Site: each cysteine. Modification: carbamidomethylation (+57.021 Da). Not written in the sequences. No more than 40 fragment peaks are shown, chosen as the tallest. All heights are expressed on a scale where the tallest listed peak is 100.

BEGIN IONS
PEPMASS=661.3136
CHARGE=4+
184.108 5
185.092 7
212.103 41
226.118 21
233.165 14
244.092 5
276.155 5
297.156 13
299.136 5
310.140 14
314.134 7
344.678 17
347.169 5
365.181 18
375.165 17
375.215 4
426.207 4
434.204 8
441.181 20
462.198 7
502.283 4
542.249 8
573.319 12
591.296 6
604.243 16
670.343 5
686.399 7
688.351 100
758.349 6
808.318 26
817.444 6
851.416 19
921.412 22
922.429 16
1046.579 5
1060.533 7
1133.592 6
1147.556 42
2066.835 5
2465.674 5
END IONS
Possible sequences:
* EPTMYGEILSPNYPQAYPSEVEK - probable, 90%
Modifications: none
Chemical formula: C119H176N26O40S
Mass error: -0.2 ppm
Intensity explained: 76%
Bonds covered: 7 of 22
From protein: Complement C1s subcomponent (C1S, P09871)
Species: Homo sapiens
Residues whose order the peaks leave open: E1-E7, L9-Y13, P14-A16, S19-V21, E22-K23
Peak annotations: 276.155 (y2) | 591.296 (y5) | 688.351 (y6) | 344.678 (y6^2) | 851.416 (y7) | 426.207 (y7^2) | 1147.556 (y10) | 808.318 (b7) | 921.412 (b8) | 670.343 (y6-18) | 310.140 (b3-18) | 441.181 (b4-18) | 604.243 (b5-18) | 184.108 (internal-PN-28) | 185.092 (internal-SP) | 212.103 (internal-PN) | 226.118 (internal-PQ) | 297.156 (internal-PQA) | 299.136 (internal-SPN) | 314.134 (internal-PSE) | 375.165 (internal-PNY) | 462.198 (internal-SPNY) | 542.249 (internal-PSEVE)

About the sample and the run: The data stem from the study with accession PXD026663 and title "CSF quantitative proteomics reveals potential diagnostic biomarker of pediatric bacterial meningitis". Taxon: Homo sapiens. Enzyme: trypsin. Which instrument? Q Exactive. Peaks come from MaxQuant's processed lists, in which most multiply charged fragments are given as 1+.